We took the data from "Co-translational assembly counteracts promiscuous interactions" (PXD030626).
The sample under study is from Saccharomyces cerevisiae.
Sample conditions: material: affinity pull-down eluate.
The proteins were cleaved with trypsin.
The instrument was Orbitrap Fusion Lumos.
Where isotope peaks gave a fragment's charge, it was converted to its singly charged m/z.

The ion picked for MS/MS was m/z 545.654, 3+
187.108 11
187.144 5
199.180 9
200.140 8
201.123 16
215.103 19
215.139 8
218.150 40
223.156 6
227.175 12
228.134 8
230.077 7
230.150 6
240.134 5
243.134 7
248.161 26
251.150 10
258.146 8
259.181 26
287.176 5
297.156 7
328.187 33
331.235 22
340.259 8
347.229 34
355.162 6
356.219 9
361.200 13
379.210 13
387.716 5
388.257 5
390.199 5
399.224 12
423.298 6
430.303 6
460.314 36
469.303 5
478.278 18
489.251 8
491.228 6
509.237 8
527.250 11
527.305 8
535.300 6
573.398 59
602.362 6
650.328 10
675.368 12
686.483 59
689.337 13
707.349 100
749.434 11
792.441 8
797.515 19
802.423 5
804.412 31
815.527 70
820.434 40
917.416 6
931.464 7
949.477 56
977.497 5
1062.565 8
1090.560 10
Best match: HIQVGDGLEILIVTK, 0.99
Formula: C74H127N19O22 | Monoisotopic mass: 1633.9403 Da | Bond coverage: 12 of 14 | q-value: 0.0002 | Protein: Proteasome subunit beta type-6 (PRE7, P23724) | Organism: Saccharomyces cerevisiae
Ion assignments: y2 (248.161), y3 (347.229), y4 (460.314), y5 (573.398), y6 (686.483), y7 (815.527), b2 (251.150), b3 (379.210), b4 (478.278), b5 (535.300), b6 (650.328), b7 (707.349), b8 (820.434), b9 (949.477), b10 (1062.565), y2-18 (230.150), y7-18 (797.515), b3-18 (361.200), b7-18 (689.337), b8-18 (802.423), b9-18 (931.464), a2 (223.156), a8 (792.441), int. IL-28 (199.180), int. QV-28 (200.140), int. VT (201.123), int. LE-28 (215.139), int. IL (227.175), int. QV (228.134), int. GDG (230.077), int. LE (243.134), int. ILI (340.259), int. LEI (356.219), int. LEIL (469.303)